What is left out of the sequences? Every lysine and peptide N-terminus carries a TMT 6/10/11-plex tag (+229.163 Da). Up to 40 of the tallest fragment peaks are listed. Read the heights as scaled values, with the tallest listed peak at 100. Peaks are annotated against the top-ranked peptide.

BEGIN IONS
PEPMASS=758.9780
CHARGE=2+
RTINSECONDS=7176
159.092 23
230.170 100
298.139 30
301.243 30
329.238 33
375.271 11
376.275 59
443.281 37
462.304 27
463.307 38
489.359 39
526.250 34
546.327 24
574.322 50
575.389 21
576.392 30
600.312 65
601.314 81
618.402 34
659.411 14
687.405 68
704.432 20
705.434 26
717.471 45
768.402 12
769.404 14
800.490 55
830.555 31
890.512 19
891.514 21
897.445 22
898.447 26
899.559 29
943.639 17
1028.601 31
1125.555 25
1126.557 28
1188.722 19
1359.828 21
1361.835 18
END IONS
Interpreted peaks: y1 at 376.28; y2 at 489.36; y3 at 618.40; y4 at 717.47; y5 at 830.56; y6 at 943.64; y8 at 1188.72; b1 at 329.24; b2 at 443.28; b3 at 574.32; b4 at 687.41; b5 at 800.49; b6 at 899.56; b7 at 1028.60; a1 at 301.24; a3 at 546.33; a4 at 659.41; intact tag at 230.17
Ranked matches:
1. VNMLIVELK (confident)
Mass error: -3.3 ppm
Matched intensity: 54%
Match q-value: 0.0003
Source protein: Dynein heavy chain, cytoplasmic (Dhc64C, P37276)
Location: 1386-1394
Measured neutral mass: 1515.941 Da
Order taken from the database: none
Likely co-fragmented peptide: GDAQPAEIDM(+15.99)LWEISK (3+, m/z 759.73): y2 at 463.31; y3 at 576.39; b4 at 601.31; y4 at 705.43; b6 at 769.40; y5 at 891.51; b7 at 898.45; b9 at 1126.56

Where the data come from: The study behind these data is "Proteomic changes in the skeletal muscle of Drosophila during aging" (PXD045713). The sample derives from Drosophila melanogaster. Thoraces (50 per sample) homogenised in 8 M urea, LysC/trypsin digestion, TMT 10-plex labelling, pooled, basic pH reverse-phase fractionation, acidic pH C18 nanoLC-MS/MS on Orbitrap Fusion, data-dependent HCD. The sample: run type: fraction series; strain: w1118; material: thorax (skeletal muscle), male; mixed conditions: age 1 week and 8 weeks; fraction: 13. Enzyme used for proteolysis: trypsin. Acquisition: HCD on Orbitrap Fusion.